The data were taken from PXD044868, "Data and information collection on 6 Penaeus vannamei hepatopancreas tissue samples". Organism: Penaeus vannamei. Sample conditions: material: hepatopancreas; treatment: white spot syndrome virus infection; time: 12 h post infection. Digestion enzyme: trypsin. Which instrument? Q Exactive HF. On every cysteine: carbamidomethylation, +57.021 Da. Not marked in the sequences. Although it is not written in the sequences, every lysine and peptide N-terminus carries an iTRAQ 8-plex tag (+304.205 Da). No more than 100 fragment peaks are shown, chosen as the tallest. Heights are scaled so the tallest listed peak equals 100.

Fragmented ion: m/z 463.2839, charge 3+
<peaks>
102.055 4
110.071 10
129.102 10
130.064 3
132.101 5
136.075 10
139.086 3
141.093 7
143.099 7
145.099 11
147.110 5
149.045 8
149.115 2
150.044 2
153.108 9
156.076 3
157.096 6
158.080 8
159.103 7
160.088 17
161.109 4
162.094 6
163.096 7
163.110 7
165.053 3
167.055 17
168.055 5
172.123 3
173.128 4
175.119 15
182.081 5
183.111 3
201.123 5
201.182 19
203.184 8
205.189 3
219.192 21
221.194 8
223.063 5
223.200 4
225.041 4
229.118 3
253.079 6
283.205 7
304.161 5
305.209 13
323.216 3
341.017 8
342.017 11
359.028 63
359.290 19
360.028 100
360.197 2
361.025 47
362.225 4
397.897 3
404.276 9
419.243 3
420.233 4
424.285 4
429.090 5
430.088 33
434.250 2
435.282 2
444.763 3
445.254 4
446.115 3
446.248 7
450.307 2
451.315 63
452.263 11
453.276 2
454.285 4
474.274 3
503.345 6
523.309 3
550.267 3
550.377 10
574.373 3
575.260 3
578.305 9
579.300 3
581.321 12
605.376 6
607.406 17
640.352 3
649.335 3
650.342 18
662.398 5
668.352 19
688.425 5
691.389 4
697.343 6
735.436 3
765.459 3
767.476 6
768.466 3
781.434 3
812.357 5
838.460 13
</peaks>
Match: FESLGVK, 90%
Modified residues: only the fixed ones
Formula: C50[13C]14H106N14[15N]2O17
Cleavages seen: 5 of 6
From protein: Lactoylglutathione lyase (C7M84_005519, A0A423THJ4)
Protein positions: 244-250
Order taken from the database: F1-E2
Fragment ions: 102.055 imm. E, 305.209 intact tag, 424.285 a1, 451.315 y1, 550.377 y2, 581.321 b2, 607.406 y3, 640.352 a3, 650.342 b3-H2O, 668.352 b3, 781.434 b4, 838.460 b5